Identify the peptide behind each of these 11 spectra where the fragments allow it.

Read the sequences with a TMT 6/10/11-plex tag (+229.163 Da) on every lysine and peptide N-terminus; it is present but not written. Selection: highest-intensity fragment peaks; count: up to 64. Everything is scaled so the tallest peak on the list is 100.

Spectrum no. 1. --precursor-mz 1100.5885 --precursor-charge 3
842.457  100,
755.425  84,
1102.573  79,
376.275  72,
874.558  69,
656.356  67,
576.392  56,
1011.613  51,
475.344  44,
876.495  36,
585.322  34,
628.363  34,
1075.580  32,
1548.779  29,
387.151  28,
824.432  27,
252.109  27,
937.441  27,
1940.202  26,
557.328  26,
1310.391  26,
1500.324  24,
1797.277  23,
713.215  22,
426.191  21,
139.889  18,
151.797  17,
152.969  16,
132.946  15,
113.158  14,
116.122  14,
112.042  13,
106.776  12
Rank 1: GGPGSAVSPYPSFNPSSDVAALHNAITVK isolated at M+1
P(correct): 0.90
Peak labels:
842.457  100 [b8],
755.425  84 [b7],
1102.573  79 [b10],
376.275  72 [y1],
874.558  69 [y6],
656.356  67 [b6],
576.392  56 [y3],
1011.613  51 [y7],
475.344  44 [y2],
876.495  36 [y15++],
585.322  34 [b5],
628.363  34 [a6],
1075.580  32 [?],
1548.779  29 [?],
387.151  28 [int PSSD],
824.432  27 [?],
252.109  27 [int HN],
937.441  27 [?],
1940.202  26 [?],
557.328  26 [a5],
1310.391  26 [?],
1500.324  24 [?],
1797.277  23 [?],
713.215  22 [?],
426.191  21 [?],
139.889  18 [?],
151.797  17 [?],
152.969  16 [?],
132.946  15 [?],
113.158  14 [?],
116.122  14 [?],
112.042  13 [?],
106.776  12 [?]

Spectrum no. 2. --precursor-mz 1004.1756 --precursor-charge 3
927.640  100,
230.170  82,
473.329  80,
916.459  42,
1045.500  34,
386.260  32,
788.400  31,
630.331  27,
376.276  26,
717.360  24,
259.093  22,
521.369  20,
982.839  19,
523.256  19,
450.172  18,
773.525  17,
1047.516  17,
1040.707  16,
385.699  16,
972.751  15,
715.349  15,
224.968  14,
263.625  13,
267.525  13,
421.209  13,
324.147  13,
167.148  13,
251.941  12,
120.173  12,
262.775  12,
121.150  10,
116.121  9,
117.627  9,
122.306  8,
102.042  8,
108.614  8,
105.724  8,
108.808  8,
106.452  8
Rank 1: AAEESAQEMM[+15.9949]EEEEEIPKPK isolated at M+2
P(correct): 0.50
Alternatives: AAEESAQEM[+15.9949]MEEEEEIPKPK isolated at M+2 (0.40)
Positional isomers that this scan does not fully resolve.
Protein: G1 to S phase transition 1 (GSPT1, A0A8C0N684)
Location: 244-263
Taxon: Canis lupus
Peak labels (top candidate):
927.640  100 [y4],
230.170  82 [whole tag],
473.329  80 [y2],
916.459  42 [b7],
1045.500  34 [b8],
386.260  32 [?],
788.400  31 [b6],
630.331  27 [b4],
376.276  26 [y1],
717.360  24 [b5],
259.093  22 [int EE],
521.369  20 [?],
982.839  19 [?],
523.256  19 [?],
450.172  18 [?],
773.525  17 [?],
1047.516  17 [?],
1040.707  16 [?],
385.699  16 [?],
972.751  15 [?],
715.349  15 [?],
224.968  14 [?],
263.625  13 [?],
267.525  13 [?],
421.209  13 [?],
324.147  13 [?],
167.148  13 [?],
251.941  12 [?],
120.173  12 [?],
262.775  12 [?],
121.150  10 [?],
116.121  9 [?],
117.627  9 [?],
122.306  8 [?],
102.042  8 [?],
108.614  8 [?],
105.724  8 [?],
108.808  8 [?],
106.452  8 [?]

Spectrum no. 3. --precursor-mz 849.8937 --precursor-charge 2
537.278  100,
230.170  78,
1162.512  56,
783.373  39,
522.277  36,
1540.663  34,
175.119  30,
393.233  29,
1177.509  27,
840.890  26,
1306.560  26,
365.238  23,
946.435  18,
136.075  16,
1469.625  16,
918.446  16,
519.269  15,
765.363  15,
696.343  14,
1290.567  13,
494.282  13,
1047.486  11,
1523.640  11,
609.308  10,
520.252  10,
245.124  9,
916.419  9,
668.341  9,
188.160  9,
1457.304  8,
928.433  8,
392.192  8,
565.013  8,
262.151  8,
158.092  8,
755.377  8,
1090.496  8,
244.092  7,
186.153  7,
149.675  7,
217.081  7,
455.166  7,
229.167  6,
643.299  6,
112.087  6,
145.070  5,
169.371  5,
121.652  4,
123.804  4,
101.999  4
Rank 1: unassigned

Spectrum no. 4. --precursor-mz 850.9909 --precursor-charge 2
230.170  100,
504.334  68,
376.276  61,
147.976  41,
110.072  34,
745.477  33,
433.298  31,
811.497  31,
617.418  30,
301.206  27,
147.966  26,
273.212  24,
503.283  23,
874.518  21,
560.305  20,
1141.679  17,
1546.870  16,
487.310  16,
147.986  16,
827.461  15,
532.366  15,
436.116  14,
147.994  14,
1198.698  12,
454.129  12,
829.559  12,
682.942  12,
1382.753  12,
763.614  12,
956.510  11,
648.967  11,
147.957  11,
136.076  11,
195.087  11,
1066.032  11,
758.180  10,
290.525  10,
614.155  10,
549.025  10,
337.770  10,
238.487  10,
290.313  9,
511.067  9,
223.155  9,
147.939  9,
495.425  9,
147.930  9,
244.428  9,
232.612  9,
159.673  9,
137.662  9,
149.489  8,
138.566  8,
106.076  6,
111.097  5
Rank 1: AW[+15.9949]GPGLEGGVVGK
P(correct): 0.90
Peak labels:
230.170  100 [whole tag],
504.334  68 [?],
376.276  61 [y1],
147.976  41 [?],
110.072  34 [?],
745.477  33 [y6],
433.298  31 [y2],
811.497  31 [?],
617.418  30 [?],
301.206  27 [b1],
147.966  26 [?],
273.212  24 [a1],
503.283  23 [b2],
874.518  21 [y7],
560.305  20 [b3],
1141.679  17 [y10],
1546.870  16 [?],
487.310  16 [?],
147.986  16 [?],
827.461  15 [b6],
532.366  15 [y3],
436.116  14 [?],
147.994  14 [?],
1198.698  12 [y11],
454.129  12 [?],
829.559  12 [?],
682.942  12 [?],
1382.753  12 [y12-H2O],
763.614  12 [?],
956.510  11 [b7],
648.967  11 [?],
147.957  11 [?],
136.076  11 [?],
195.087  11 [?],
1066.032  11 [?],
758.180  10 [?],
290.525  10 [?],
614.155  10 [?],
549.025  10 [?],
337.770  10 [?],
238.487  10 [?],
290.313  9 [?],
511.067  9 [?],
223.155  9 [?],
147.939  9 [?],
495.425  9 [?],
147.930  9 [?],
244.428  9 [?],
232.612  9 [?],
159.673  9 [?],
137.662  9 [?],
149.489  8 [?],
138.566  8 [?],
106.076  6 [?],
111.097  5 [?]

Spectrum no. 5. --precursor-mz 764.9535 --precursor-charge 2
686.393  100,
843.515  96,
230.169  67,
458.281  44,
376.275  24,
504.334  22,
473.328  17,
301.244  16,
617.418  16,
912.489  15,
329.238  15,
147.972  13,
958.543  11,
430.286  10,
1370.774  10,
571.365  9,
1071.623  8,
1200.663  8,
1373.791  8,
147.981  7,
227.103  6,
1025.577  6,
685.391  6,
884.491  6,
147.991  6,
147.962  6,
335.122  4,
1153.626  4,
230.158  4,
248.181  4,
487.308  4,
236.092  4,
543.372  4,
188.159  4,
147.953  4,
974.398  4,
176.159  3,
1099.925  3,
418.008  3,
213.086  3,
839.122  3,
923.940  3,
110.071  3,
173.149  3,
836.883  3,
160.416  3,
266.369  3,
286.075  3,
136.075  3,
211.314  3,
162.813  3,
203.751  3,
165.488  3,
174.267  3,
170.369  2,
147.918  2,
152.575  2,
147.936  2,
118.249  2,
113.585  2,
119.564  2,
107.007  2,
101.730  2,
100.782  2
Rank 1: VEIDPEIQK
P(correct): 0.75
Alternatives: VELDPEIQK (0.25)
These differ only by I and L, which have the same mass.
Peak labels (top candidate):
686.393  100 [b4],
843.515  96 [y5],
230.169  67 [whole tag],
458.281  44 [b2],
376.275  24 [y1],
504.334  22 [y2],
473.328  17 [?],
301.244  16 [a1],
617.418  16 [y3],
912.489  15 [b6],
329.238  15 [b1],
147.972  13 [?],
958.543  11 [y6],
430.286  10 [a2],
1370.774  10 [?],
571.365  9 [b3],
1071.623  8 [y7],
1200.663  8 [y8],
1373.791  8 [?],
147.981  7 [?],
227.103  6 [int PE],
1025.577  6 [b7],
685.391  6 [?],
884.491  6 [a6],
147.991  6 [?],
147.962  6 [?],
335.122  4 [?],
1153.626  4 [b8],
230.158  4 [?],
248.181  4 [?],
487.308  4 [y2-NH3],
236.092  4 [?],
543.372  4 [a3],
188.159  4 [?],
147.953  4 [?],
974.398  4 [?],
176.159  3 [?],
1099.925  3 [?],
418.008  3 [?],
213.086  3 [int DP],
839.122  3 [?],
923.940  3 [?],
110.071  3 [?],
173.149  3 [?],
836.883  3 [?],
160.416  3 [?],
266.369  3 [?],
286.075  3 [?],
136.075  3 [?],
211.314  3 [?],
162.813  3 [?],
203.751  3 [?],
165.488  3 [?],
174.267  3 [?],
170.369  2 [?],
147.918  2 [?],
152.575  2 [?],
147.936  2 [?],
118.249  2 [?],
113.585  2 [?],
119.564  2 [?],
107.007  2 [?],
101.730  2 [?],
100.782  2 [?]

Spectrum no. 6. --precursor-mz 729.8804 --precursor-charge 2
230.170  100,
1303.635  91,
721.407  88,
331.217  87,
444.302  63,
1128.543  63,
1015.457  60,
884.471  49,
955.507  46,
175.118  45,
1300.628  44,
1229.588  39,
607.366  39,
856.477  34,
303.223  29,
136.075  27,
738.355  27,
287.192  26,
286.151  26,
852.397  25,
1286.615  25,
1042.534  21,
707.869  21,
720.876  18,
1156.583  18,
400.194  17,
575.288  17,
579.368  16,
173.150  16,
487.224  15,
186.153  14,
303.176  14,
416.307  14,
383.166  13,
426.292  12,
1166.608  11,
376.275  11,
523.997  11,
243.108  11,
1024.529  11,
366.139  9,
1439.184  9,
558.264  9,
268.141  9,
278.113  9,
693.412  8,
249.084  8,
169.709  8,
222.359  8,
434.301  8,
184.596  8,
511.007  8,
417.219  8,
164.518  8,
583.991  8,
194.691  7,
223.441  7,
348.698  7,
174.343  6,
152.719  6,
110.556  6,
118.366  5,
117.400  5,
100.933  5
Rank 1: TLYNYASNQR
P(correct): 0.99
Peak labels:
230.170  100 [whole tag],
1303.635  91 [?],
721.407  88 [b4],
331.217  87 [b1],
444.302  63 [b2],
1128.543  63 [y9],
1015.457  60 [y8],
884.471  49 [b5],
955.507  46 [b6],
175.118  45 [y1],
1300.628  44 [?],
1229.588  39 [?],
607.366  39 [b3],
856.477  34 [a5],
303.223  29 [a1],
136.075  27 [imm Y],
738.355  27 [y6],
287.192  26 [?],
286.151  26 [y2-NH3],
852.397  25 [y7],
1286.615  25 [?],
1042.534  21 [b7],
707.869  21 [?],
720.876  18 [p-H2O++],
1156.583  18 [b8],
400.194  17 [y3-NH3],
575.288  17 [y5],
579.368  16 [a3],
173.150  16 [?],
487.224  15 [y4-NH3],
186.153  14 [?],
303.176  14 [y2],
416.307  14 [a2],
383.166  13 [?],
426.292  12 [b2-H2O],
1166.608  11 [?],
376.275  11 [?],
523.997  11 [?],
243.108  11 [int NQ],
1024.529  11 [b7-H2O],
366.139  9 [?],
1439.184  9 [?],
558.264  9 [y5-NH3],
268.141  9 [?],
278.113  9 [int YN],
693.412  8 [a4],
249.084  8 [?],
169.709  8 [?],
222.359  8 [?],
434.301  8 [?],
184.596  8 [?],
511.007  8 [?],
417.219  8 [y3],
164.518  8 [?],
583.991  8 [?],
194.691  7 [?],
223.441  7 [?],
348.698  7 [?],
174.343  6 [?],
152.719  6 [?],
110.556  6 [?],
118.366  5 [?],
117.400  5 [?],
100.933  5 [?]

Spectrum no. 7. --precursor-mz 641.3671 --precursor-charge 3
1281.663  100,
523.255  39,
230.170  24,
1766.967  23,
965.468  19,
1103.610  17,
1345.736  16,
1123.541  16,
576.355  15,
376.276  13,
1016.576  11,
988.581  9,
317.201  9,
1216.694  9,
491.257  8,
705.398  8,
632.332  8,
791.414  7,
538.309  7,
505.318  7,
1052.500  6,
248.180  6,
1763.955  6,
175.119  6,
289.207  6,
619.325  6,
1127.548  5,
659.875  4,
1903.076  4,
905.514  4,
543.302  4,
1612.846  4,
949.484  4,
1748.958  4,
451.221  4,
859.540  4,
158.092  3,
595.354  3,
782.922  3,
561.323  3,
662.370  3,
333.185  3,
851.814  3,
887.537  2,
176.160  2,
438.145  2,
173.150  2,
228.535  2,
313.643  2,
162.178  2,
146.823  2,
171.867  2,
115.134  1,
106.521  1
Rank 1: KGGGEESLEAEK isolated at M+1
P(correct): 0.99
Peak labels:
1281.663  100 [?],
523.255  39 [?],
230.170  24 [whole tag],
1766.967  23 [?],
965.468  19 [?],
1103.610  17 [b7],
1345.736  16 [b9],
1123.541  16 [?],
576.355  15 [y3],
376.276  13 [y1],
1016.576  11 [b6],
988.581  9 [a6],
317.201  9 [?],
1216.694  9 [b8],
491.257  8 [?],
705.398  8 [y4],
632.332  8 [?],
791.414  7 [?],
538.309  7 [?],
505.318  7 [y2],
1052.500  6 [?],
248.180  6 [?],
1763.955  6 [?],
175.119  6 [?],
289.207  6 [?],
619.325  6 [?],
1127.548  5 [?],
659.875  4 [?],
1903.076  4 [?],
905.514  4 [y6],
543.302  4 [b7-H2O++],
1612.846  4 [?],
949.484  4 [?],
1748.958  4 [?],
451.221  4 [?],
859.540  4 [a5],
158.092  3 [?],
595.354  3 [?],
782.922  3 [?],
561.323  3 [?],
662.370  3 [?],
333.185  3 [?],
851.814  3 [?],
887.537  2 [b5],
176.160  2 [?],
438.145  2 [?],
173.150  2 [?],
228.535  2 [?],
313.643  2 [?],
162.178  2 [?],
146.823  2 [?],
171.867  2 [?],
115.134  1 [?],
106.521  1 [?]

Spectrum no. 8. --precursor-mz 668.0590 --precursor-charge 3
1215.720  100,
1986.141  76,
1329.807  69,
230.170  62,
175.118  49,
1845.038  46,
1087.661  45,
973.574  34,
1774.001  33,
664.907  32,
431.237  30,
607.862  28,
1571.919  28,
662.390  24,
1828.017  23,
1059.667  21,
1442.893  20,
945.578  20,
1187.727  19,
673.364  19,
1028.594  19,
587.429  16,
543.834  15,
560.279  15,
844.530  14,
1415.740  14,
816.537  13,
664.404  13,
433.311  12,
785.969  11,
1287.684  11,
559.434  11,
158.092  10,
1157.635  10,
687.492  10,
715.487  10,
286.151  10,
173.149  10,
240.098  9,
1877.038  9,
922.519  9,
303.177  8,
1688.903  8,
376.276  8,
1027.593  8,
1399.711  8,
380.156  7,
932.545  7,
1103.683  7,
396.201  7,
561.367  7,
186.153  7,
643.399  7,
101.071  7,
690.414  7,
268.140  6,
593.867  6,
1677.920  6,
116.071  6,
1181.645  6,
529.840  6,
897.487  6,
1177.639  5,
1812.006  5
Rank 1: KQEELQLLEQQR isolated at M+2
P(correct): 0.99
Protein: Plectin (PLEC, A0A8I3N0L9)
Location: 2648-2659
Taxon: Canis lupus
Peak labels:
1215.720  100 [?],
1986.141  76 [?],
1329.807  69 [?],
230.170  62 [whole tag],
175.118  49 [y1],
1845.038  46 [?],
1087.661  45 [?],
973.574  34 [b4],
1774.001  33 [?],
664.907  32 [b7++ iso1],
431.237  30 [y3],
607.862  28 [b6++],
1571.919  28 [?],
662.390  24 [?],
1828.017  23 [?],
1059.667  21 [?],
1442.893  20 [?],
945.578  20 [a4],
1187.727  19 [?],
673.364  19 [y5],
1028.594  19 [y8 iso1],
587.429  16 [b1],
543.834  15 [b5++],
560.279  15 [y4],
844.530  14 [b3],
1415.740  14 [?],
816.537  13 [a3],
664.404  13 [b7++],
433.311  12 [?],
785.969  11 [?],
1287.684  11 [?],
559.434  11 [a1],
158.092  10 [y1-NH3],
1157.635  10 [?],
687.492  10 [a2],
715.487  10 [b2],
286.151  10 [y2-NH3],
173.149  10 [?],
240.098  9 [?],
1877.038  9 [?],
922.519  9 [?],
303.177  8 [y2],
1688.903  8 [?],
376.276  8 [?],
1027.593  8 [y8],
1399.711  8 [?],
380.156  7 [?],
932.545  7 [?],
1103.683  7 [?],
396.201  7 [?],
561.367  7 [?],
186.153  7 [?],
643.399  7 [?],
101.071  7 [imm Q],
690.414  7 [?],
268.140  6 [?],
593.867  6 [?],
1677.920  6 [?],
116.071  6 [?],
1181.645  6 [?],
529.840  6 [?],
897.487  6 [y7-NH3],
1177.639  5 [?],
1812.006  5 [?]

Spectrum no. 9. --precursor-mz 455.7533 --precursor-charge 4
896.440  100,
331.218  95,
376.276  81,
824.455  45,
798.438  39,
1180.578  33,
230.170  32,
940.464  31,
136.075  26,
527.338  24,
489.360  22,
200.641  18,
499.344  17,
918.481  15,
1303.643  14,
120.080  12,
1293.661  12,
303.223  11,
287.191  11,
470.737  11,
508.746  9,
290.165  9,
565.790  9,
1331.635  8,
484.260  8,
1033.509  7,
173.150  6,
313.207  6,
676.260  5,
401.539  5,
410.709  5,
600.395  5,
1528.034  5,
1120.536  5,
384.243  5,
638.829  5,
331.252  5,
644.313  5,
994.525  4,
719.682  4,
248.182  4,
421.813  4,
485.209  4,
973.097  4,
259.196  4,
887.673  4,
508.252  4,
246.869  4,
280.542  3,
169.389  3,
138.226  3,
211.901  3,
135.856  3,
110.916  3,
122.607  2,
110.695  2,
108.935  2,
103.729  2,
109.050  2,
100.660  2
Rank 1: TPVLFDVYEIK with a calcium ion in place of two protons (+37.947 Da); the site is not settled
P(correct): 0.90
Peak labels:
896.440  100 [?],
331.218  95 [b1],
376.276  81 [y1],
824.455  45 [?],
798.438  39 [?],
1180.578  33 [y7],
230.170  32 [whole tag],
940.464  31 [b6],
136.075  26 [imm Y],
527.338  24 [b3],
489.360  22 [y2],
200.641  18 [?],
499.344  17 [a3],
918.481  15 [?],
1303.643  14 [a9],
120.080  12 [imm F],
1293.661  12 [y8],
303.223  11 [a1],
287.191  11 [?],
470.737  11 [?],
508.746  9 [y6-NH3++],
290.165  9 [?],
565.790  9 [?],
1331.635  8 [b9],
484.260  8 [?],
1033.509  7 [y6],
173.150  6 [?],
313.207  6 [?],
676.260  5 [?],
401.539  5 [?],
410.709  5 [?],
600.395  5 [y3-H2O],
1528.034  5 [?],
1120.536  5 [?],
384.243  5 [?],
638.829  5 [?],
331.252  5 [?],
644.313  5 [?],
994.525  4 [?],
719.682  4 [?],
248.182  4 [?],
421.813  4 [?],
485.209  4 [?],
973.097  4 [?],
259.196  4 [?],
887.673  4 [?],
508.252  4 [y6-H2O++],
246.869  4 [?],
280.542  3 [?],
169.389  3 [?],
138.226  3 [?],
211.901  3 [?],
135.856  3 [?],
110.916  3 [?],
122.607  2 [?],
110.695  2 [?],
108.935  2 [?],
103.729  2 [?],
109.050  2 [?],
100.660  2 [?]

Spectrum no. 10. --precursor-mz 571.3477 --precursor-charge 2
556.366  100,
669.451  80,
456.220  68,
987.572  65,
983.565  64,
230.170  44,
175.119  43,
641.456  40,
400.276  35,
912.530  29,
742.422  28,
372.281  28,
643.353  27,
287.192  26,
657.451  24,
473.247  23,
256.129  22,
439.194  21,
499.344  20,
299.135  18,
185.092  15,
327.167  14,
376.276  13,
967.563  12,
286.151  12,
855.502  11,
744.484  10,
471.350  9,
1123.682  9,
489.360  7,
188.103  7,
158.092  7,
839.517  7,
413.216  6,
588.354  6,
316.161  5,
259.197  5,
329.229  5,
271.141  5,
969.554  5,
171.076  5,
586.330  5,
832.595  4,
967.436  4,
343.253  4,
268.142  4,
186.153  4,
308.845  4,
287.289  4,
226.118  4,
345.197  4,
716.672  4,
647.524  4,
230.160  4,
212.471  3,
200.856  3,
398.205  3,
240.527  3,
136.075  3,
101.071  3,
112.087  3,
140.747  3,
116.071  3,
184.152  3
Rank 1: GIVGLP[+15.9949]GQR
P(correct): 0.75
Peak labels:
556.366  100 [b4],
669.451  80 [b5],
456.220  68 [y4-NH3],
987.572  65 [?],
983.565  64 [?],
230.170  44 [whole tag],
175.119  43 [y1],
641.456  40 [a5],
400.276  35 [b2],
912.530  29 [?],
742.422  28 [y7],
372.281  28 [a2],
643.353  27 [y6],
287.192  26 [b1],
657.451  24 [?],
473.247  23 [y4],
256.129  22 [?],
439.194  21 [?],
499.344  20 [b3],
299.135  18 [int P[+15.9949]GQ],
185.092  15 [?],
327.167  14 [?],
376.276  13 [?],
967.563  12 [?],
286.151  12 [y2-NH3],
855.502  11 [y8],
744.484  10 [?],
471.350  9 [a3],
1123.682  9 [?],
489.360  7 [?],
188.103  7 [?],
158.092  7 [y1-NH3],
839.517  7 [b7],
413.216  6 [?],
588.354  6 [?],
316.161  5 [?],
259.197  5 [a1],
329.229  5 [?],
271.141  5 [?],
969.554  5 [?],
171.076  5 [int P[+15.9949]G],
586.330  5 [y5],
832.595  4 [?],
967.436  4 [?],
343.253  4 [?],
268.142  4 [?],
186.153  4 [?],
308.845  4 [?],
287.289  4 [?],
226.118  4 [?],
345.197  4 [?],
716.672  4 [?],
647.524  4 [?],
230.160  4 [?],
212.471  3 [?],
200.856  3 [?],
398.205  3 [?],
240.527  3 [?],
136.075  3 [?],
101.071  3 [imm Q],
112.087  3 [imm R-NH3],
140.747  3 [?],
116.071  3 [?],
184.152  3 [?]

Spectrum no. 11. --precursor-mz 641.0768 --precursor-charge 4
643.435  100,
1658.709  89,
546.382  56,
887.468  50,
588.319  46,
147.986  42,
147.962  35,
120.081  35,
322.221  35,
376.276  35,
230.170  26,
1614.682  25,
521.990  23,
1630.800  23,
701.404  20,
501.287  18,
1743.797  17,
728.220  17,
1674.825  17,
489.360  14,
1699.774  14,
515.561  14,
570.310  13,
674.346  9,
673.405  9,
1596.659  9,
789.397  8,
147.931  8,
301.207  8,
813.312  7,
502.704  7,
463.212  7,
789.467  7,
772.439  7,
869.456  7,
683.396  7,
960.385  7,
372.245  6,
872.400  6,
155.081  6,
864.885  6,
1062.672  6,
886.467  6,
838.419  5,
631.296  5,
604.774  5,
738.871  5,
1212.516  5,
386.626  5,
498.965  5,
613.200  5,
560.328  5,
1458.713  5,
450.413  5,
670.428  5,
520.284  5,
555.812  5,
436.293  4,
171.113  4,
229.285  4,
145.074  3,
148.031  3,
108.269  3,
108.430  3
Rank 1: AAESLADPTEYENLFPGLK with a calcium ion in place of two protons (+37.947 Da); the site is not settled
P(correct): 0.90
Protein: Coatomer subunit beta' (COPB2, A0A8C0QHX9)
Location: 784-802
Taxon: Canis lupus
Peak labels:
643.435  100 [y4],
1658.709  89 [b13],
546.382  56 [y3],
887.468  50 [b7],
588.319  46 [b4],
147.986  42 [?],
147.962  35 [?],
120.081  35 [imm F],
322.221  35 [y4++],
376.276  35 [y1],
230.170  26 [whole tag],
1614.682  25 [?],
521.990  23 [?],
1630.800  23 [?],
701.404  20 [b5],
501.287  18 [b3],
1743.797  17 [?],
728.220  17 [?],
1674.825  17 [y12],
489.360  14 [y2],
1699.774  14 [?],
515.561  14 [?],
570.310  13 [b4-H2O],
674.346  9 [y9++],
673.405  9 [a5],
1596.659  9 [?],
789.397  8 [y11++],
147.931  8 [?],
301.207  8 [b1],
813.312  7 [?],
502.704  7 [?],
463.212  7 [?],
789.467  7 [?],
772.439  7 [b6],
869.456  7 [b7-H2O],
683.396  7 [b5-H2O],
960.385  7 [?],
372.245  6 [b2],
872.400  6 [?],
155.081  6 [int PG],
864.885  6 [?],
1062.672  6 [?],
886.467  6 [?],
838.419  5 [?],
631.296  5 [?],
604.774  5 [?],
738.871  5 [y10++],
1212.516  5 [?],
386.626  5 [?],
498.965  5 [?],
613.200  5 [?],
560.328  5 [a4],
1458.713  5 [y10-H2O],
450.413  5 [?],
670.428  5 [?],
520.284  5 [?],
555.812  5 [?],
436.293  4 [?],
171.113  4 [int GL],
229.285  4 [?],
145.074  3 [?],
148.031  3 [?],
108.269  3 [?],
108.430  3 [?]

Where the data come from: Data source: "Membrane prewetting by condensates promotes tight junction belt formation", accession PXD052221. Sample origin: Canis lupus familiaris. Proteolysis: trypsin. Acquisition was done on Orbitrap Fusion Lumos.